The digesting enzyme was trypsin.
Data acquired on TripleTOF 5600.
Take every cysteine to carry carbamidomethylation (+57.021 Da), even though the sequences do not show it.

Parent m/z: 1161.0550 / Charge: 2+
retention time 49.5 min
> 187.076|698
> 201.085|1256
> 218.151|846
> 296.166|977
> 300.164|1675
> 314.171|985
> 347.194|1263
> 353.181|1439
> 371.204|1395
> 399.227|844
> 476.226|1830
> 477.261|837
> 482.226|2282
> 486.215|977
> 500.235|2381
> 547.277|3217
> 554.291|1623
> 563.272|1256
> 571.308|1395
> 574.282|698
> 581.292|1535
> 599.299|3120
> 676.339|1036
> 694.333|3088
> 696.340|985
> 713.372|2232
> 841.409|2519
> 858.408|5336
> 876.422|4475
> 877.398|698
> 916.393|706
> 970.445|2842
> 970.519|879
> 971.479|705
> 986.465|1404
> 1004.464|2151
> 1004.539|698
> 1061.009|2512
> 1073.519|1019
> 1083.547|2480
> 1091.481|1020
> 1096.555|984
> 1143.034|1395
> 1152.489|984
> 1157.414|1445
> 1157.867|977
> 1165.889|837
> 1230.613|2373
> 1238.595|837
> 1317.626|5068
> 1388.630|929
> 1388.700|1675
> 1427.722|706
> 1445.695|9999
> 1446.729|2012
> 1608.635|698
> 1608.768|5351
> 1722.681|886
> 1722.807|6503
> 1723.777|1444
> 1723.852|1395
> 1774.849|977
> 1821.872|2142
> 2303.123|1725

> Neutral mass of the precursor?
2320.095 Da, which is the difference m/z − 1.00728 multiplied by 2.

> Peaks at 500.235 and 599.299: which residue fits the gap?
The gap is 99.064, which matches valine (V), residue mass 99.068.

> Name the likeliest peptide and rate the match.
EALGEVNYGASFIEFFAEEAK (high, 99%)

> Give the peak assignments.
m/z 218.151: y2
m/z 347.194: y3
m/z 476.226: y4
m/z 547.277: y5
m/z 694.333: y6
m/z 841.409: y7
m/z 970.445: y8
m/z 1083.547: y9
m/z 1230.613: y10
m/z 1317.626: y11
m/z 1388.700: y12
m/z 1445.695: y13
m/z 1608.768: y14
m/z 1722.807: y15
m/z 1821.872: y16
m/z 1061.009: y19++
m/z 201.085: b2
m/z 314.171: b3
m/z 500.235: b5
m/z 599.299: b6
m/z 876.422: b8
m/z 1004.464: b10
m/z 1091.481: b11
m/z 1774.849: b16
m/z 676.339: y6-H2O
m/z 296.166: b3-H2O
m/z 353.181: b4-H2O
m/z 482.226: b5-H2O
m/z 581.292: b6-H2O
m/z 858.408: b8-H2O
m/z 916.393: b9-NH3
m/z 986.465: b10-H2O
m/z 571.308: a6
m/z 399.227: int LGEV